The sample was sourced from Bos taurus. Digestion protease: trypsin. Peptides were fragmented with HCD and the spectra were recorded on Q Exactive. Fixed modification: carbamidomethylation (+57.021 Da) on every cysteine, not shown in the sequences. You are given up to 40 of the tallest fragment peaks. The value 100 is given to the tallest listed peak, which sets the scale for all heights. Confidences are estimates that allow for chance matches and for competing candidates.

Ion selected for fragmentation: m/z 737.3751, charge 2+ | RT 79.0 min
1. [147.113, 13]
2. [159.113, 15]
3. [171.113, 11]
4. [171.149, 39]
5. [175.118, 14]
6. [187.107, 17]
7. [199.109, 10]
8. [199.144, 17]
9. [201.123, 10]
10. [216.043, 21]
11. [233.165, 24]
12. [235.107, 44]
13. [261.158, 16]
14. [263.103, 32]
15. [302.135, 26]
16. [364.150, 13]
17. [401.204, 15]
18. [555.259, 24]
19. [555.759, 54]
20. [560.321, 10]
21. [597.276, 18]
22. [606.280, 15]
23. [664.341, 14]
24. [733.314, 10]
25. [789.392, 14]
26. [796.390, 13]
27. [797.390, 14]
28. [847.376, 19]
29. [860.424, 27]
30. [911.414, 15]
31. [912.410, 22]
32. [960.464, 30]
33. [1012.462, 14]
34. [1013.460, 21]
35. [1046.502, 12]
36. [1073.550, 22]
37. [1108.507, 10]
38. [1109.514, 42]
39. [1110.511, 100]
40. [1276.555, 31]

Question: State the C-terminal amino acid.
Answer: Arginine, R.

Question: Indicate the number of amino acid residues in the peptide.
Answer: 13 residues long.

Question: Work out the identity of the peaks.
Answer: 175.118 y1, 847.376 y7, 960.464 y8, 1073.550 y9, 187.107 b2, 302.135 b3, 401.204 b4, 159.113 a2

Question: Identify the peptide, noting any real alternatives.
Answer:
1. SVDVILDDDLVDR: very strong
Another precursor seems to contribute: VVDDWANDGWGLK/2 at m/z 737.85, with 147.113 y1, 199.144 b2, 560.321 y5, 789.392 y7, 860.424 y8, 1046.502 y9, 1276.555 y11